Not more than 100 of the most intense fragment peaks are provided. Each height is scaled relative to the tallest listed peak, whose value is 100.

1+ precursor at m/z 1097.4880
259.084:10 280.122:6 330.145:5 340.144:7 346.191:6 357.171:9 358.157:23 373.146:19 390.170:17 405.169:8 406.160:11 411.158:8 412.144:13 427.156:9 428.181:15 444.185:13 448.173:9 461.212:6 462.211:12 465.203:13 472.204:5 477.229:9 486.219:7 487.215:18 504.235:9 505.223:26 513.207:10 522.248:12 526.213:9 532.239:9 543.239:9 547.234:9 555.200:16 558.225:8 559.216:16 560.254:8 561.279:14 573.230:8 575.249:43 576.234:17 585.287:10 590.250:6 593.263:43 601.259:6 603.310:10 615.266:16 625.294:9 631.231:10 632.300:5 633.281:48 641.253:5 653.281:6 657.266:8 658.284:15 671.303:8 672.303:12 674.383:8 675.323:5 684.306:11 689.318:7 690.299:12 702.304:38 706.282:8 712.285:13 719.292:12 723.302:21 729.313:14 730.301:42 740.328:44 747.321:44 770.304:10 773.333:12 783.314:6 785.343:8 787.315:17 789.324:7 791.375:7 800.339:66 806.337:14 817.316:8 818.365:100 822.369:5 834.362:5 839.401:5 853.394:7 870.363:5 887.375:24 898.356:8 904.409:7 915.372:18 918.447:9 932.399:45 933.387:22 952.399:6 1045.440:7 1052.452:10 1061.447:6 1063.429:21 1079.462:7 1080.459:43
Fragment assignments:
y2	280.122
y4	465.203
y5	593.263
y6	740.328
y7	839.401
b3	358.157
b4	505.223
b5	633.281
b6	747.321
b7	818.365
b8	932.399
y4-NH3	448.173
y5-NH3	576.234
y6-NH3	723.302
y7-NH3	822.369
b4-H2O	487.215
b5-H2O	615.266
b6-H2O	729.313
b6-NH3	730.301
b8-NH3	915.372
a4	477.229
a8	904.409
precursor-H2O	1079.462
precursor-NH3	1080.459
internal FQN	390.170
internal QNAN	428.181
internal FQNA	461.212
internal EVFQ	504.235
b8 13C	933.387
Suggested sequence: EEVFQNANF - 99%
Modifications: none | Elemental formula: C49H68N12O17 | Theoretical neutral mass: 1096.4825 Da | Matched intensity: 46% | Bond coverage: 7 of 8 | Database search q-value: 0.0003 | Neutral mass: 1096.481 Da

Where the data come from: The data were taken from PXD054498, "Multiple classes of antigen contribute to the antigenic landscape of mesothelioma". Source organism: Homo sapiens. Experimental condition: material: pleural effusion cells; clinical group: epithelioid malignant pleural mesothelioma; extract: HLA class I peptides (W6/32 immunoprecipitation). No protease step here; the peptides were measured undigested. Instrument used: Bruker Daltonics timsTOF series.